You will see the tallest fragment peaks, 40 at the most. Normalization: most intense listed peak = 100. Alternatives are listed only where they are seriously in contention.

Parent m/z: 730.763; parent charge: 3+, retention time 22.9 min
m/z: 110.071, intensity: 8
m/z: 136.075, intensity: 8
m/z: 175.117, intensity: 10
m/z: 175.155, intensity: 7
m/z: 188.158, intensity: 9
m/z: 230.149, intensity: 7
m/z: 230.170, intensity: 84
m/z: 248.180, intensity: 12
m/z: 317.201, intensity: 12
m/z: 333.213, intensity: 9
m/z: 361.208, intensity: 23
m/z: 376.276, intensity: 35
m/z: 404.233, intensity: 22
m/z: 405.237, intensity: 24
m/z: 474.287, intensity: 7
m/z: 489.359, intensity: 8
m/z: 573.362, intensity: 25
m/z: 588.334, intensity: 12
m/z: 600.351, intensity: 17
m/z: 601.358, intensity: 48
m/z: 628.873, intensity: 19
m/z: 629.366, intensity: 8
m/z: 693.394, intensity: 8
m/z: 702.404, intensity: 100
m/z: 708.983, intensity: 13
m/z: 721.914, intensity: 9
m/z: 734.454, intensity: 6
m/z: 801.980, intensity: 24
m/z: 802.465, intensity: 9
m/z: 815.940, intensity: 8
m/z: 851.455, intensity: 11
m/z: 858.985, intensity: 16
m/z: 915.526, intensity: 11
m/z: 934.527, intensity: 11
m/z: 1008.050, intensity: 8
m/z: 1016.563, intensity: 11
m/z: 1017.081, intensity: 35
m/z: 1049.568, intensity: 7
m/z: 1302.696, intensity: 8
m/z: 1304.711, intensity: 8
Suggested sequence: (tmt)-MINPVK(tmt)DEASSAIK(tmt) - 0.99
Intensity explained: 42%; Bonds covered: 10 of 13; Species: Gallus gallus; Observed mass: 2189.267 Da
Peak identities:
m/z: 110.071, intensity: 8, ann: ?
m/z: 136.075, intensity: 8, ann: ?
m/z: 175.117, intensity: 10, ann: ?
m/z: 175.155, intensity: 7, ann: ?
m/z: 188.158, intensity: 9, ann: ?
m/z: 230.149, intensity: 7, ann: ?
m/z: 230.170, intensity: 84, ann: whole tag
m/z: 248.180, intensity: 12, ann: ?
m/z: 317.201, intensity: 12, ann: ?
m/z: 333.213, intensity: 9, ann: a1
m/z: 361.208, intensity: 23, ann: b1
m/z: 376.276, intensity: 35, ann: y1
m/z: 404.233, intensity: 22, ann: ?
m/z: 405.237, intensity: 24, ann: ?
m/z: 474.287, intensity: 7, ann: b2
m/z: 489.359, intensity: 8, ann: y2
m/z: 573.362, intensity: 25, ann: ?
m/z: 588.334, intensity: 12, ann: b3
m/z: 600.351, intensity: 17, ann: ?
m/z: 601.358, intensity: 48, ann: ?
m/z: 628.873, intensity: 19, ann: b7++
m/z: 629.366, intensity: 8, ann: ?
m/z: 693.394, intensity: 8, ann: b8++
m/z: 702.404, intensity: 100, ann: ?
m/z: 708.983, intensity: 13, ann: ?
m/z: 721.914, intensity: 9, ann: ?
m/z: 734.454, intensity: 6, ann: y5
m/z: 801.980, intensity: 24, ann: y11++
m/z: 802.465, intensity: 9, ann: ?
m/z: 815.940, intensity: 8, ann: b11++
m/z: 851.455, intensity: 11, ann: b12++
m/z: 858.985, intensity: 16, ann: y12++
m/z: 915.526, intensity: 11, ann: y13++
m/z: 934.527, intensity: 11, ann: y7
m/z: 1008.050, intensity: 8, ann: ?
m/z: 1016.563, intensity: 11, ann: ?
m/z: 1017.081, intensity: 35, ann: ?
m/z: 1049.568, intensity: 7, ann: y8
m/z: 1302.696, intensity: 8, ann: ?
m/z: 1304.711, intensity: 8, ann: ?

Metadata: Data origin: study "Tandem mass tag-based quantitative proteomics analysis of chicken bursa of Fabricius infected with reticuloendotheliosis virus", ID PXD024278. Biological source: Gallus gallus. Sample conditions: strain: specific-pathogen-free chicken; material: bursa of Fabricius; fraction: 5. Enzymatic digestion was performed using trypsin. Instrument: Q Exactive Plus; fragmentation: HCD.